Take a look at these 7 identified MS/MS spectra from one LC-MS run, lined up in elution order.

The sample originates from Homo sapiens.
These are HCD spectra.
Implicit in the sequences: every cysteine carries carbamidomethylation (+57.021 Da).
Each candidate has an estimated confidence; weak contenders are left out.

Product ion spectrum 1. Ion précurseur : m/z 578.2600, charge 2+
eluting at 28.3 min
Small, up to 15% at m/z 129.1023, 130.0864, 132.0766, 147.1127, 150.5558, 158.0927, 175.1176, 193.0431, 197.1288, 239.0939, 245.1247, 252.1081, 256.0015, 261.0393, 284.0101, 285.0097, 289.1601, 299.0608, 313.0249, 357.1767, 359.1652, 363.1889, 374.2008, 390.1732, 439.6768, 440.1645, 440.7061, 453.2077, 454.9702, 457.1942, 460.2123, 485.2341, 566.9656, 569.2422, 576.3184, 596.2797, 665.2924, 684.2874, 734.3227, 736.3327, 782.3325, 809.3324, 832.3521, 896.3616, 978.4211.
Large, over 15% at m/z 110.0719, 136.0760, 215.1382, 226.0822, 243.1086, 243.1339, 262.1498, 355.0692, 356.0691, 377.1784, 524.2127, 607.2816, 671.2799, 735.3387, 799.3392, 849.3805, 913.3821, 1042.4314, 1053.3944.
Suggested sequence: LENQFM(+15.99)DSR (0.90)
Annotation:
y_1: 175.1176
y_2: 262.1498
y_3: 377.1784
y_4: 524.2127
y_5: 671.2799
y_6: 799.3392
y_7: 913.3821
y_7 2+: 457.1942
y_8: 1042.4314
b_2: 243.1339
b_3: 357.1767
b_4: 485.2341
y_1-NH3: 158.0927
y_2-NH3: 245.1247
y_3-H2O: 359.1652
y_4-CH4SO: 460.2123
y_5-CH4SO: 607.2816
y_6-CH4SO: 735.3387
y_7-CH4SO: 849.3805
y_7-NH3: 896.3616
y_8-CH4SO: 978.4211
a_2: 215.1382
int(NQ): 243.1086

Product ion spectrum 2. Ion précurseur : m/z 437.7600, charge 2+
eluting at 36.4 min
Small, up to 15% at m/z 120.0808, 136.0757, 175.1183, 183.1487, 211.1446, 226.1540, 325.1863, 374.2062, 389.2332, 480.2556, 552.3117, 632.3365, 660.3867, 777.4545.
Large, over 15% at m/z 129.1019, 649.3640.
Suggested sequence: PKPLYTR (0.98)
Annotation:
y_1: 175.1183
y_4: 552.3117
y_5: 649.3640
y_5 2+: 325.1863
y_6: 777.4545
y_6 2+: 389.2332
b_2: 226.1540
y_5-NH3: 632.3365
int(PL-CO): 183.1487
int(PL): 211.1446
int(PLY): 374.2062
imm(Y): 136.0757

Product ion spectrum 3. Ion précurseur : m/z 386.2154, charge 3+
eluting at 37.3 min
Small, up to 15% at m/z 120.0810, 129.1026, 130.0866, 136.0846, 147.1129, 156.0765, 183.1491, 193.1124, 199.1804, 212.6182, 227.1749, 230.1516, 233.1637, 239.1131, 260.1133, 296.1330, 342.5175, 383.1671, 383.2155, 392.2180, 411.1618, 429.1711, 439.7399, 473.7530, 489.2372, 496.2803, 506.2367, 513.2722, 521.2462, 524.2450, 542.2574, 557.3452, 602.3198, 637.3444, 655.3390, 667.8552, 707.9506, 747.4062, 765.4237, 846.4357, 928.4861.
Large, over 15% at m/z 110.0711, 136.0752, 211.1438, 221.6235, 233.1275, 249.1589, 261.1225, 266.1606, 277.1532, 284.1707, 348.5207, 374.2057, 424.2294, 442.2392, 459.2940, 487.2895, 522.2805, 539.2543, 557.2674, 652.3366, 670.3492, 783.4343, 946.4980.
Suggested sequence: LPYLIDGTHK (0.99)
Annotation:
y_1: 147.1129
y_2: 284.1707
y_3 2+: 193.1124
y_4: 442.2392
y_4 2+: 221.6235
y_5: 557.2674
y_6: 670.3492
y_7: 783.4343
y_7 2+: 392.2180
y_8: 946.4980
y_8 2+: 473.7530
y_9 2+: 522.2805
y_9 3+: 348.5207
b_2: 211.1438
b_3: 374.2057
b_4: 487.2895
y_1-H2O: 129.1026
y_1-NH3: 130.0866
y_2-H2O: 266.1606
y_4-H2O: 424.2294
y_4-H2O 2+: 212.6182
y_5-H2O: 539.2543
y_6-H2O: 652.3366
y_7-H2O: 765.4237
y_7-H2O 2+: 383.2155
y_8-H2O: 928.4861
y_9-H2O 2+: 513.2722
a_2: 183.1491
a_4: 459.2940
int(LI-CO): 199.1804
int(LI): 227.1749
int(PY-CO): 233.1275
int(TH): 239.1131
int(YL-CO): 249.1589
int(PY): 261.1225
int(YL): 277.1532
int(GTH): 296.1330
int(DGTH): 411.1618
int(PYLID): 602.3198
imm(H): 110.0711
imm(Y): 136.0752

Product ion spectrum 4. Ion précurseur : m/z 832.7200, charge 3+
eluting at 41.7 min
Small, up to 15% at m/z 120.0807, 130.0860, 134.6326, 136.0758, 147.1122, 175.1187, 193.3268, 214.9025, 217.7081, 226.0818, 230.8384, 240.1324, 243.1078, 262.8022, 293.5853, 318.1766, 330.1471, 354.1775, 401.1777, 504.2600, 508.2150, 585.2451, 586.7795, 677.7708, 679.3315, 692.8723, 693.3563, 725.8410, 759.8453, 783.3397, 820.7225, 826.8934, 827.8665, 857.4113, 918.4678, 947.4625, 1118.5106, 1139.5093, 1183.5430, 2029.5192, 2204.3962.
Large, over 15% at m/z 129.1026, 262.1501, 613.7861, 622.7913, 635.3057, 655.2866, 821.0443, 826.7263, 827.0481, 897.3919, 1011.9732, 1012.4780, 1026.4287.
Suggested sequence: ESEKEQIREDILENQFMDSR (0.90)
Annotation:
y_1: 175.1187
y_2: 262.1501
y_4: 508.2150
y_5: 655.2866
y_6: 783.3397
y_7: 897.3919
y_8: 1026.4287
y_9: 1139.5093
y_13 2+: 826.8934
y_15 2+: 947.4625
y_16 2+: 1011.9732
b_10 2+: 622.7913
b_11 2+: 679.3315
b_14 2+: 857.4113
b_5-H2O: 585.2451
b_10-H2O 2+: 613.7861
parent-H2O 3+: 826.7263
parent-NH3 3+: 827.0481
int(NQ): 243.1078
int(RED): 401.1777
imm(F): 120.0807
y_16 2+ isotope: 1012.4780

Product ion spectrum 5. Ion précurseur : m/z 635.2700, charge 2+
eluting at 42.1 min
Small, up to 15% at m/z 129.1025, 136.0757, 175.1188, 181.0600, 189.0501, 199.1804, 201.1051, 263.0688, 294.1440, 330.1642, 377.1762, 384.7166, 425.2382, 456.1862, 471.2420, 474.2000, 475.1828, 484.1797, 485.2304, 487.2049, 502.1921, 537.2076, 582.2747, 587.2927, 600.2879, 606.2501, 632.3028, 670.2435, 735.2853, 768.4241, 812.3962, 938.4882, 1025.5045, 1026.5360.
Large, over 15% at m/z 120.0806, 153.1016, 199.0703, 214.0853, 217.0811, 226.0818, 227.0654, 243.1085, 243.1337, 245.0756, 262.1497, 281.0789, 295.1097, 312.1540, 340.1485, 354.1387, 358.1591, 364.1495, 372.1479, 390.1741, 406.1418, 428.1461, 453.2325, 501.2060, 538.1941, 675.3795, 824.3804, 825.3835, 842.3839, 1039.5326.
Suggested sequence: EDILENQFM(+15.99)D (0.90)
Annotation:
y_2: 281.0789
y_3: 428.1461
y_5: 670.2435
b_2: 245.0756
b_3: 358.1591
b_4: 471.2420
b_5: 600.2879
b_7: 842.3839
y_2-H2O: 263.0688
y_3-CH4SO: 364.1495
y_4-H2O: 538.1941
y_5-CH4SO: 606.2501
y_6-CH4SO: 735.2853
b_2-H2O: 227.0654
b_3-H2O: 340.1485
b_4-H2O: 453.2325
b_5-H2O: 582.2747
b_7-H2O: 824.3804
a_2: 217.0811
a_3: 330.1642
int(NQ): 243.1085
int(LE): 243.1337
int(FM(+15.99)): 295.1097
int(ENQ-H2O): 354.1387
int(ENQ): 372.1479
int(NQF): 390.1741
int(LENQ): 485.2304
int(NQFM(+15.99)): 537.2076
imm(F): 120.0806
b_7-H2O isotope: 825.3835

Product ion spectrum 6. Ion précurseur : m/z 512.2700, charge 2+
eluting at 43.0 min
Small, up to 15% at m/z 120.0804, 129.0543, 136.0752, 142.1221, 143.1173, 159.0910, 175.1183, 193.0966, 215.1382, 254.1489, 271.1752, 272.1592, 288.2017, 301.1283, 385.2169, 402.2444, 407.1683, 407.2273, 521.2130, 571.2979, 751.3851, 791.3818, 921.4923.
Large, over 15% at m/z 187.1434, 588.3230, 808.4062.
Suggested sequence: TLGYWNIR selected as M+1 (0.90)
Annotation:
y_1: 175.1183
y_2: 288.2017
y_3: 402.2444
y_4: 588.3230
y_5: 751.3851
y_6: 808.4062
y_7: 921.4923
b_2: 215.1382
b_3: 272.1592
y_2-NH3: 271.1752
y_3-NH3: 385.2169
y_4-NH3: 571.2979
y_6-NH3: 791.3818
b_3-H2O: 254.1489
a_2: 187.1434
int(WN): 301.1283
int(GYW): 407.1683
int(GYWN): 521.2130
imm(Y): 136.0752
imm(W): 159.0910

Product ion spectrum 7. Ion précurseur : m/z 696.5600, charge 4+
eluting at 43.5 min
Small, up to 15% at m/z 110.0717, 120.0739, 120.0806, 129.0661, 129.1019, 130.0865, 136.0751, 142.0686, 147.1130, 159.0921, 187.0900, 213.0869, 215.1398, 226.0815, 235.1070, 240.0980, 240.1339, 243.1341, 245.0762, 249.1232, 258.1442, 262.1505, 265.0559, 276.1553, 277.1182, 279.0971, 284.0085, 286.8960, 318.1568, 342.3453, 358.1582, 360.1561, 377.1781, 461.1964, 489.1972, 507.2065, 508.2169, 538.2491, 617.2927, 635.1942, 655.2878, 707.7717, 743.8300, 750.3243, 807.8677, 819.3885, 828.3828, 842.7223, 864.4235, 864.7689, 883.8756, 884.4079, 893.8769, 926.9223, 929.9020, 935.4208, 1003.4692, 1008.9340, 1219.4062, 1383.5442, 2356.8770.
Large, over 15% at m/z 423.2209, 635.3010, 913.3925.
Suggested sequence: ENQVMDNHMELVRLCYDPDFEK selected as M+1 (0.90)
Annotation:
y_1: 147.1130
y_2: 276.1553
y_3: 423.2209
y_4: 538.2491
y_5: 635.3010
y_5 2+: 318.1568
y_6: 750.3243
y_7: 913.3925
b_15 2+: 935.4208
y_1-H2O: 129.1019
y_1-NH3: 130.0865
y_2-H2O: 258.1442
y_5-H2O: 617.2927
b_2-H2O: 226.0815
b_15-NH3 2+: 926.9223
int(DP): 213.0869
int(EL-CO): 215.1398
int(EL): 243.1341
int(FE-CO): 249.1232
int(FE): 277.1182
int(YD): 279.0971
int(PDF): 360.1561
int(PDFE): 489.1972
imm(H): 110.0717
imm(F): 120.0806
imm(Y): 136.0751